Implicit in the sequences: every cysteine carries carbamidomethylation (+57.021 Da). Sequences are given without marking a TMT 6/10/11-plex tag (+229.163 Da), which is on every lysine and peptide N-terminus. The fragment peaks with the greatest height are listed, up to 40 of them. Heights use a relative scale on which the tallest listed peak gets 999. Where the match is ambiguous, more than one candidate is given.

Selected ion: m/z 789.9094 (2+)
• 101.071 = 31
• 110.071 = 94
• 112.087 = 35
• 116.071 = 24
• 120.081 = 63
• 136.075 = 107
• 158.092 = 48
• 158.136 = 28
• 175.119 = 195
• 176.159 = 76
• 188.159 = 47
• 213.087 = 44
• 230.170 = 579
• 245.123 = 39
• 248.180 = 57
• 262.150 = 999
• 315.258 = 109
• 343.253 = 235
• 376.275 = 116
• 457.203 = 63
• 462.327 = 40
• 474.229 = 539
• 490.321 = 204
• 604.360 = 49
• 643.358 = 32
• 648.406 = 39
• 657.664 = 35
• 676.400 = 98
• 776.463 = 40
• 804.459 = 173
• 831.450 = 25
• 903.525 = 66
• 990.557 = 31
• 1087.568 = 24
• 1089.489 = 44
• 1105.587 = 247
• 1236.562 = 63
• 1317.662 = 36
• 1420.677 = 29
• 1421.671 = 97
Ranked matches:
#1 LFWQVSDPDSR (confidence 99%)
Elemental formula: C69[13C]4H108N17[15N]O21
Source protein: Tripeptidyl-peptidase 1 (NEMVEDRAFT_v1g242624, A7S3J9)
Protein positions: 75-85
Species: Nematostella vectensis
Order not fixed by the main ion series: P8-D9
Annotated peaks: immonium Q at 101.071; immonium R-17 at 112.087; immonium F at 120.081; y1-17 at 158.092; y1 at 175.119; internal DP at 213.087; tag ion at 230.170; y2-17 at 245.123; y2 at 262.150; a1 at 315.258; b1 at 343.253; y4-17 at 457.203; a2 at 462.327; y4 at 474.229; b2 at 490.321; a3 at 648.406; b3 at 676.400; a4 at 776.463; b4 at 804.459; b5 at 903.525; b6 at 990.557; b7-18 at 1087.568; y9 at 1089.489; b7 at 1105.587; y10 at 1236.562; b9 at 1317.662

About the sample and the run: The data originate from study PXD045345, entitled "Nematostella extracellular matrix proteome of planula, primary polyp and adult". Species: Nematostella vectensis. Recorded for this sample: material: decellularized mesoglea (extracellular matrix). Protease used: trypsin. The instrument used was Q Exactive.